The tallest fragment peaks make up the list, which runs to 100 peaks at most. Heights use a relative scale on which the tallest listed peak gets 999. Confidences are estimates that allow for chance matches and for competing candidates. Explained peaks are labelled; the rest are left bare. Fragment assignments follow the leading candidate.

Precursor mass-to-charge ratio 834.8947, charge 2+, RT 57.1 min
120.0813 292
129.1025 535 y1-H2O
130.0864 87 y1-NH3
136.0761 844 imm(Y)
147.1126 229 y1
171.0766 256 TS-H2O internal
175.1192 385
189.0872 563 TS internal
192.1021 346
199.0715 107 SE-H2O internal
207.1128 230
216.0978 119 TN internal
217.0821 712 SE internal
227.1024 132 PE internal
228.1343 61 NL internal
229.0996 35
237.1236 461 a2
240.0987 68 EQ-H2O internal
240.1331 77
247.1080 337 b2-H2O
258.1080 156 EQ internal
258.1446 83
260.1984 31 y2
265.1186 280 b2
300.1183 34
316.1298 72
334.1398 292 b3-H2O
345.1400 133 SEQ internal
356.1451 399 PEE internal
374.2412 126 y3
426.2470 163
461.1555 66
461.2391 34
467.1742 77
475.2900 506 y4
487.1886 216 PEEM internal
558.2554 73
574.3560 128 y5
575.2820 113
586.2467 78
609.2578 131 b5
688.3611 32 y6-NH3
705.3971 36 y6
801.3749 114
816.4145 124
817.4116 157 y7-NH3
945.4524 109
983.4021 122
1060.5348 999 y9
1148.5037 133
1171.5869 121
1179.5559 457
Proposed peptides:
#1 YTSEQPEEMVTNLK - firm
Mods: none
Theoretical neutral mass: 1667.7713 Da
Precursor mass error: +2.2 ppm
Share of listed intensity explained: 71%
Backbone bonds with an ion: 8 of 13
Precursor neutral mass: 1667.775 Da
Residues the ladder does not order: Y1-T2, S3-Q5, P6-E8

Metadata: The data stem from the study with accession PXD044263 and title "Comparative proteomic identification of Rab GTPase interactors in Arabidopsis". Sample from Arabidopsis thaliana. Peptides were generated by digestion with trypsin. Measured on Q Exactive.